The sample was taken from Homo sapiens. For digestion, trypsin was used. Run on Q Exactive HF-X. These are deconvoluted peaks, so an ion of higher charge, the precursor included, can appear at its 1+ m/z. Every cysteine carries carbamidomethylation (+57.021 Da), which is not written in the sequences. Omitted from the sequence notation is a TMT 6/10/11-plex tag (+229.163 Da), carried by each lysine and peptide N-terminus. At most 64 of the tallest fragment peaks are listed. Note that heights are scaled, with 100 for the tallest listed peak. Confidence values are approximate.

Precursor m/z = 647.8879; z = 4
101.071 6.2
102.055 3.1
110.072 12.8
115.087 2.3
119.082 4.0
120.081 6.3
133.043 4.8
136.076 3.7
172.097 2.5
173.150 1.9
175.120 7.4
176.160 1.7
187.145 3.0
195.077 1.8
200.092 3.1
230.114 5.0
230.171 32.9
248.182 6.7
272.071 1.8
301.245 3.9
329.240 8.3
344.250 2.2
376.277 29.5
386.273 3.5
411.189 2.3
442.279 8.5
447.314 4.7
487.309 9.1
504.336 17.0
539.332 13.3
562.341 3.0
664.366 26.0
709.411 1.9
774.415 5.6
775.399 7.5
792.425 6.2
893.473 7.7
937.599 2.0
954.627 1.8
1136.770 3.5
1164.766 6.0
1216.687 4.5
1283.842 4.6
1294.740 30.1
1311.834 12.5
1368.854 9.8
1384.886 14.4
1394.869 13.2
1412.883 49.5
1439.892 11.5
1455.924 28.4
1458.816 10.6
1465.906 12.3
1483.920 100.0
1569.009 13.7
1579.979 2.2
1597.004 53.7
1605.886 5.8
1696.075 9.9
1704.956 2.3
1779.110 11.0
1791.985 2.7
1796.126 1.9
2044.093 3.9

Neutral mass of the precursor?
2587.522 Da = 4 × (m/z − 1.00728).

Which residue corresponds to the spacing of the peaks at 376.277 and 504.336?
The match is glutamine (Q): gap 128.059, residue mass 128.059.

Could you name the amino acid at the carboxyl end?
K = lysine.

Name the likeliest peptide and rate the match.
#1 RPNKPLFTALVTQCQK | 99%

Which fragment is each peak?
101.07 [imm. Q], 120.08 [imm. F], 133.04 [imm. C(cam)], 230.11 [TQ internal], 230.17 [whole tag], 376.28 [y1], 386.27 [b1], 487.31 [y2-NH3], 504.34 [y2], 664.37 [y3], 774.42 [y4-H2O], 775.40 [y4-NH3], 792.43 [y4], 893.47 [y5], 937.60 [b4-NH3], 954.63 [b4], 1136.77 [a6], 1164.77 [b6], 1283.84 [a7], 1311.83 [b7], 1384.89 [a8], 1394.87 [b8-H2O], 1412.88 [b8], 1455.92 [a9], 1465.91 [b9-H2O], 1483.92 [b9], 1569.01 [a10], 1579.98 [b10-NH3], 1597.00 [b10], 1696.08 [b11], 1779.11 [b12-H2O]